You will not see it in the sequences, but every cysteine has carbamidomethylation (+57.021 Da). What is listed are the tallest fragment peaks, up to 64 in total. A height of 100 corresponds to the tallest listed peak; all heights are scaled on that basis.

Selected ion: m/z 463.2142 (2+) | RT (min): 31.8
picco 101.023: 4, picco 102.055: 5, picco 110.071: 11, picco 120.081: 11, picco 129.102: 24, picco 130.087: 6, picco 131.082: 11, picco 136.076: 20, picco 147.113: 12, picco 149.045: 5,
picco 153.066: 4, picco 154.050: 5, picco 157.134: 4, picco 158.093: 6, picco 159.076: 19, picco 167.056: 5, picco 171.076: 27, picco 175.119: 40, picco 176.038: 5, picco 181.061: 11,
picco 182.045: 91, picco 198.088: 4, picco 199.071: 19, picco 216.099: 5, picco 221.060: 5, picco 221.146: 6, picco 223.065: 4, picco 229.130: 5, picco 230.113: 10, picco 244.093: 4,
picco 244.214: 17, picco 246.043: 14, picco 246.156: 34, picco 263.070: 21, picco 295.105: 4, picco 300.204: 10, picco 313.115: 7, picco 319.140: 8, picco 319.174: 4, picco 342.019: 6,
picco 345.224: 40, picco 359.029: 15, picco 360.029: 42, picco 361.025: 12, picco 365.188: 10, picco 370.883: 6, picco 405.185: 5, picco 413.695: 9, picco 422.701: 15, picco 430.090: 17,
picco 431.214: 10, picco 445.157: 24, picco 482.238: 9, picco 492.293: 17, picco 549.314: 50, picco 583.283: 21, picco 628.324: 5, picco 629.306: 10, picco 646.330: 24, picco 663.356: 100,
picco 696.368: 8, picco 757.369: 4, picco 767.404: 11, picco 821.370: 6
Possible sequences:
1. DM[Oxidation]NGFVAR 99%
Mods: oxidation on M2 | Organism: Entamoeba histolytica | Order not fixed by the main ion series: D1-M2
Ion assignments:
663.36 → y6
549.31 → y5
175.12 → y1
345.22 → y3
246.16 → y2
646.33 → y6-NH3
263.07 → b2
199.07 → b2-CH4SO
492.29 → y4
120.08 → immonium F
431.21 → parent-CH4SO²⁺
319.14 → internal NGF
313.12 → b3-CH4SO
158.09 → y1-NH3
229.13 → y2-NH3

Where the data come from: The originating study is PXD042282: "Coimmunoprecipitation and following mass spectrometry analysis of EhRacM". Taxonomy: Entamoeba histolytica HM-1:IMSS. Recorded for this sample: strain: HM-1:IMSS; material: trophozoites; genotype: HA-EhRacM overexpression; treatment: DSP crosslinking; medium: BIS medium; extract: anti-HA co-immunoprecipitation eluate. The protein sample was treated with trypsin for digestion. The spectra were recorded on Orbitrap Fusion Lumos.